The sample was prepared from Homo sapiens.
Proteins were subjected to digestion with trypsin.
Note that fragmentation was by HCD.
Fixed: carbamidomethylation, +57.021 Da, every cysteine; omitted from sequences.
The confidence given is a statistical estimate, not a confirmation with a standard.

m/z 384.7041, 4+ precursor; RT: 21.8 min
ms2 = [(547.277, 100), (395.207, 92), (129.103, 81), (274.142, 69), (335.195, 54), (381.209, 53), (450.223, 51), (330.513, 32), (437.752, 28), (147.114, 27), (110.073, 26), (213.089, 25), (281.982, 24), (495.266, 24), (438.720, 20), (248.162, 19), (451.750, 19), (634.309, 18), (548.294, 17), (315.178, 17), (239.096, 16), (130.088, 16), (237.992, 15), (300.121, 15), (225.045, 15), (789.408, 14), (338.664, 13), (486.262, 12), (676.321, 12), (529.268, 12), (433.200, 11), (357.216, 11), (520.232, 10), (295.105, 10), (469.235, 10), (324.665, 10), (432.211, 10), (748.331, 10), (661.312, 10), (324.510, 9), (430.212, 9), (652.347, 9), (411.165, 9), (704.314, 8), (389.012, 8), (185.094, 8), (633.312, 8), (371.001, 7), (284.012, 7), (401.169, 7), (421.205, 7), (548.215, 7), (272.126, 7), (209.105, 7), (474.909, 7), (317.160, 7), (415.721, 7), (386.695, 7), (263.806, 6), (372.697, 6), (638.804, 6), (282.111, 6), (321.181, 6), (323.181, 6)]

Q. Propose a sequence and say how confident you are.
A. LKDSHAHLSPDSTK [0.99]

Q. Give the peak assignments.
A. {"110.073": "Imm-H", "129.103": "y1-18", "130.088": "y1-17", "147.114": "y1", "185.094": "int. SP", "209.105": "int. HA", "213.089": "int. PD", "248.162": "y2", "263.806": "b7(3+)", "274.142": "y5(2+)", "282.111": "int. SPD-18", "300.121": "int. SPD", "330.513": "b9(3+)", "335.195": "y3", "357.216": "b3", "386.695": "b7-17(2+)", "395.207": "b7(2+)", "401.169": "int. PDST", "411.165": "int. DSHA", "432.211": "y12(3+)", "433.200": "y4-17", "450.223": "y4", "451.750": "b8(2+)", "474.909": "y13(3+)", "486.262": "b9-18(2+)", "495.266": "b9(2+)", "529.268": "y5-18", "547.277": "y5", "634.309": "y6", "638.804": "y12-18(2+)", "652.347": "b6", "789.408": "b7"}